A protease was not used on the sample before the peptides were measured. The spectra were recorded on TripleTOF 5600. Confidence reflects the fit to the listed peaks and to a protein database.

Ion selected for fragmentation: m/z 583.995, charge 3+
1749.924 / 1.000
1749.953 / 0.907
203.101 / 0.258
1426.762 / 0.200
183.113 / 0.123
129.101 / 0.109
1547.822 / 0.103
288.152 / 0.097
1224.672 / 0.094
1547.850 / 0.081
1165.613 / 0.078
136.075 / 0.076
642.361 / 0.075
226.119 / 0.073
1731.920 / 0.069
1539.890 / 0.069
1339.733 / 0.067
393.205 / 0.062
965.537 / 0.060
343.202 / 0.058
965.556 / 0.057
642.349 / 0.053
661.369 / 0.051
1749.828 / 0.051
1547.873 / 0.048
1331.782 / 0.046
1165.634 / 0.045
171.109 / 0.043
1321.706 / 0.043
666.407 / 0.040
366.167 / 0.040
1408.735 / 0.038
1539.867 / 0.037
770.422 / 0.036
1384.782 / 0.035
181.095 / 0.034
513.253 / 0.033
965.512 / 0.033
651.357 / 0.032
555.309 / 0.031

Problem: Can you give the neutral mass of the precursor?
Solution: The expression (m/z − 1.00728) × 3 evaluates to 1748.963 Da.

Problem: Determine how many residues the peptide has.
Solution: A total of 15 residues.

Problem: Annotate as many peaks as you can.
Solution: 203.101 (y2), 366.167 (y3), 393.205 (y6^2+), 1339.733 (y11), 1426.762 (y12), 1539.867 (y13), 770.422 (y13^2+), 666.407 (b6), 965.537 (b9), 1384.782 (b12), 1547.850 (b13), 1321.706 (y11-18), 661.369 (y11-18^2+), 1408.735 (y12-18), 183.113 (a2), 1749.953 (p), 343.202 (internal SVR), 136.075 (immonium Y)

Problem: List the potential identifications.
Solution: (-17.03)-QVLSVRIADKKYYPS, probability 0.99

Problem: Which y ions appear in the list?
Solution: y2, y3, y6, y11, y12 and y13.

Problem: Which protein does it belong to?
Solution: Bone marrow stromal antigen 2 (BST2, Q10589), residues 142 to 156.